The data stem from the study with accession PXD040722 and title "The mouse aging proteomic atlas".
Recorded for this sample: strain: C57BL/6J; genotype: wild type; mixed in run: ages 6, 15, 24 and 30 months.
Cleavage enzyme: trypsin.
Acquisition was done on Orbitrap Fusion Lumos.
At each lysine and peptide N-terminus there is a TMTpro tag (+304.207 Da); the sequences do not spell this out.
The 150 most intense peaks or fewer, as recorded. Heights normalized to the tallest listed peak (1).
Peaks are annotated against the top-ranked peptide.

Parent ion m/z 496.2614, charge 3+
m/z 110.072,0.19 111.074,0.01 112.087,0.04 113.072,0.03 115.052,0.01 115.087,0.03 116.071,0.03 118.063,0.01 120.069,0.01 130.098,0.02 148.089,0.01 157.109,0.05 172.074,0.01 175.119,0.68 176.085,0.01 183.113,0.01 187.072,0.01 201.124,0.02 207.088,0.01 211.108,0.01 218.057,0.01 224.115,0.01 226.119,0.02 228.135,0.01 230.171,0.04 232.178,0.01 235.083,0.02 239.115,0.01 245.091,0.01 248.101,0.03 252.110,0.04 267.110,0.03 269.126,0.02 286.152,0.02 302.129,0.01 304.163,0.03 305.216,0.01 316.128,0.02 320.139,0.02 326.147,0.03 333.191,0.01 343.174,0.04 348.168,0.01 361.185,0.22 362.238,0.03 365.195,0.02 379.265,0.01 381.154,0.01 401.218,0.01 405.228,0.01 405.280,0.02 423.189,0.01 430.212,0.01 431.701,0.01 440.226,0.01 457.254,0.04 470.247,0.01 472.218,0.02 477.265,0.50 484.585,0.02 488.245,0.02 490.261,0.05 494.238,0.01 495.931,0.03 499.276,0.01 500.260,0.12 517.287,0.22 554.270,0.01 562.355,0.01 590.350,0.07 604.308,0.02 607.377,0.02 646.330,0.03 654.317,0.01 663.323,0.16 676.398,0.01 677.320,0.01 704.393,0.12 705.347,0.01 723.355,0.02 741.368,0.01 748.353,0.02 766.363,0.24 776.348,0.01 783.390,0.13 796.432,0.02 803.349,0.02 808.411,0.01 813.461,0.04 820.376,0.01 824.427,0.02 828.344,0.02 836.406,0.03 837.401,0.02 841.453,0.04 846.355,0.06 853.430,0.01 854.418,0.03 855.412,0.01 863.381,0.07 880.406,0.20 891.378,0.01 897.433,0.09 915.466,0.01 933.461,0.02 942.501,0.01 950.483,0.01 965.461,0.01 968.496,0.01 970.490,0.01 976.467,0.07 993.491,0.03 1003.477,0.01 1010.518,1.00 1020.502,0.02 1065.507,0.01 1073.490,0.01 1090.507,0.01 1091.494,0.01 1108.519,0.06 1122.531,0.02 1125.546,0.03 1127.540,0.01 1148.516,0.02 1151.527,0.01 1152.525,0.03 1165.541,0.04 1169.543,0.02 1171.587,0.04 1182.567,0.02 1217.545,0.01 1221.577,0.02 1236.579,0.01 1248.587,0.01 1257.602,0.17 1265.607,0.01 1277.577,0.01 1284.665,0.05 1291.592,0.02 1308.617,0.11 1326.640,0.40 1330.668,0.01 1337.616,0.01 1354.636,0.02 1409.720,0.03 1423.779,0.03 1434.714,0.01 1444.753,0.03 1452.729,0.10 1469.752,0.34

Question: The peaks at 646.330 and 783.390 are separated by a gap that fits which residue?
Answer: Delta = 137.060; match: histidine (H) (residue mass 137.059).

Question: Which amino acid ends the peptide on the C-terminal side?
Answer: R = arginine.

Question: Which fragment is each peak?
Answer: 175.12 y(1), 304.16 y(2), 361.19 y(3), 517.29 y(4), 646.33 y(5), 783.39 y(6), 897.43 y(7), 1010.52 y(8), 1125.55 y(9), 362.24 b(1), 477.27 b(2), 590.35 b(3), 704.39 b(4), 841.45 b(5), 970.49 b(6), 157.11 y(1)-H2O, 286.15 y(2)-H2O, 343.17 y(3)-H2O, 499.28 y(4)-H2O, 500.26 y(4)-NH3, 766.36 y(6)-NH3, 880.41 y(7)-NH3, 993.49 y(8)-NH3, 1108.52 y(9)-NH3, 554.27 y(9)-H2O++, 824.43 b(5)-NH3, 562.36 a(3), 676.40 a(4), 813.46 a(5), 942.50 a(6), 490.26 parent-H2O+++, 187.07 int. GE, 224.12 int. NH-CO, 228.14 int. IN, 239.12 int. HE-CO, 252.11 int. NH, 267.11 int. HE, 365.20 int. INH, 381.15 int. NHE, 472.22 int. ERGE, 494.24 int. INHE, 110.07 immonium H, 112.09 immonium R-NH3, 305.22 cleaved tag, 111.07 immonium H isotope

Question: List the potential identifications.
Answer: GDINHERGER
Match probability: 99%
Close rivals: nothing close

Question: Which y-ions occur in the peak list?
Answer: y1, y2, y3, y4, y5, y6, y7, y8 and y9.

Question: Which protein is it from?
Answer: Sodium/potassium-transporting ATPase subunit beta-1 (Atp1b1, P14094), residues 137 to 146.